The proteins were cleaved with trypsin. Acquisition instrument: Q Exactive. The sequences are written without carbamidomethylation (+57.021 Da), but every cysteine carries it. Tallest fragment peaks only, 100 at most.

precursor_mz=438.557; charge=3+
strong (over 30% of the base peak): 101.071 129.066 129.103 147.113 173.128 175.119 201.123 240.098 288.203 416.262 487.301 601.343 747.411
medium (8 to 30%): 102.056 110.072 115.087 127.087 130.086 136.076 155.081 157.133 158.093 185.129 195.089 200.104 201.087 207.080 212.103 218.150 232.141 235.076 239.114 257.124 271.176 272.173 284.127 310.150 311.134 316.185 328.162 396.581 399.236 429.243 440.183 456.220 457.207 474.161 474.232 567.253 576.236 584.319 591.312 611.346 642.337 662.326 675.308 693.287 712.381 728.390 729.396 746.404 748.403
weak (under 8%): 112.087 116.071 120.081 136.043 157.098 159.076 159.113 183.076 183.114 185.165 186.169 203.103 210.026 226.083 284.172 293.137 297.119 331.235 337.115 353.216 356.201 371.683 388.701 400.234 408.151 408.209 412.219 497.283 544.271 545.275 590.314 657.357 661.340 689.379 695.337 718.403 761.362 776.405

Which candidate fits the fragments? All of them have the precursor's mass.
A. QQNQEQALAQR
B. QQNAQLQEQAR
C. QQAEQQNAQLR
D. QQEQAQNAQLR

(C)

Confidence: almost certain, 99%
Peak annotations: 175.119: y1; 288.203: y2; 416.262: y3; 487.301: y4; 601.343: y5; 729.396: y6; 257.124: b2; 328.162: b3; 457.207: b4; 158.093: y1-17; 271.176: y2-17; 399.236: y3-17; 584.319: y5-17; 712.381: y6-17; 239.114: b2-18; 240.098: b2-17; 310.150: b3-18; 311.134: b3-17; 440.183: b4-17; 567.253: b5-18; 101.071: a1; 102.056: imm E; 112.087: imm R-17